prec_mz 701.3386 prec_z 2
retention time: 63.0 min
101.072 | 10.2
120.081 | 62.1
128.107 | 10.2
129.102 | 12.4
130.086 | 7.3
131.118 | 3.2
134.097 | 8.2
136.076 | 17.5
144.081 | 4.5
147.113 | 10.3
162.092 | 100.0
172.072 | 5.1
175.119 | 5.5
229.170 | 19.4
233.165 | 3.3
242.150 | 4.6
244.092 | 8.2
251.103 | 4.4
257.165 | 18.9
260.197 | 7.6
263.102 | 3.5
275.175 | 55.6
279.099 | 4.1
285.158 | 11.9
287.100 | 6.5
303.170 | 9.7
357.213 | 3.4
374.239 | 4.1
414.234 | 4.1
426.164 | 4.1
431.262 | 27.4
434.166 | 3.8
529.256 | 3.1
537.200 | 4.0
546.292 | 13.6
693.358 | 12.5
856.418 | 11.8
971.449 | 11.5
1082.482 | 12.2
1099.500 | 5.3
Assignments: 101.072: imm(Q), 120.081: imm(F), 129.102: y1-H2O, 130.086: y1-NH3, 136.076: imm(Y), 147.113: y1, 162.092: a1, 172.072: GN internal, 242.150: LQ internal, 244.092: QD internal, 251.103: DY-CO internal, 260.197: y2, 263.102: FD internal, 275.175: a2, 279.099: DY internal, 285.158: b2-H2O, 287.100: DGN internal, 303.170: b2, 357.213: y3-NH3, 374.239: y3, 414.234: y4-NH3, 426.164: DYF internal, 431.262: y4, 434.166: FDGN internal, 529.256: y5-NH3, 546.292: y5, 693.358: y6, 856.418: y7, 971.449: y8, 1082.482: y9-NH3, 1099.500: y9
Interpretation: [Acetyl]-FLQDYFDGNLK
ID confidence: very strong
Theoretical neutral mass: 1400.6612 Da
Cleavages seen: 9 of 10
From protein: Protein disulfide-isomerase A3 (PDIA3, P30101)
Position in protein: 352-362
Measured neutral mass: 1400.663 Da
Stretches of unproven order: F1-L2

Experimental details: Source species: Homo sapiens. The sample: material: ejaculated spermatozoa. Digestion: trypsin. Fragmentation: HCD.